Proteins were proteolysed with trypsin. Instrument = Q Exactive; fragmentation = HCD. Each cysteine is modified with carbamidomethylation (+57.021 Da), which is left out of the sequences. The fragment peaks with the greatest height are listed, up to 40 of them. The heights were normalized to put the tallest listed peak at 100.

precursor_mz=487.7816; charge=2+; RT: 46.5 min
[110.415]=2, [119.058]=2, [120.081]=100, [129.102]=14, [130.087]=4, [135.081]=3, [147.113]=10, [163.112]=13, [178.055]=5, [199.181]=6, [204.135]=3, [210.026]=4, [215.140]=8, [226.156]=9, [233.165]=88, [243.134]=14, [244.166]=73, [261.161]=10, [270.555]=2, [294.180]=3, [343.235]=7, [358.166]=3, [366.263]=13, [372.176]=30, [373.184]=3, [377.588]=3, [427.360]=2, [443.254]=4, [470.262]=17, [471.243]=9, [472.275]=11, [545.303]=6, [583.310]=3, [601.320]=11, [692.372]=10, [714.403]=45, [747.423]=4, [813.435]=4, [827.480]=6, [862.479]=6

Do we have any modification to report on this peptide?
The answer is no.

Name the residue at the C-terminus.
The residue is lysine (K).

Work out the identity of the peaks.
147.113 [y1] | 244.166 [y2] | 343.235 [y3] | 472.275 [y4] | 601.320 [y5] | 714.403 [y6] | 827.480 [y7] | 261.161 [b2] | 129.102 [y1-H2O] | 130.087 [y1-NH3] | 226.156 [y2-H2O] | 583.310 [y5-H2O] | 233.165 [a2] | 215.140 [int. LE-CO] | 243.134 [int. LE] | 372.176 [int. LEE] | 471.243 [int. LEEV] | 120.081 [imm(F)]

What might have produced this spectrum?
1. FILEEVPK - 0.99

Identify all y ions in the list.
y1, y2, y3, y4, y5, y6 and y7.

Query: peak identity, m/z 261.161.
m/z 261.161 is assigned as b2, that is, the first 2 residues (FI), charge 1+.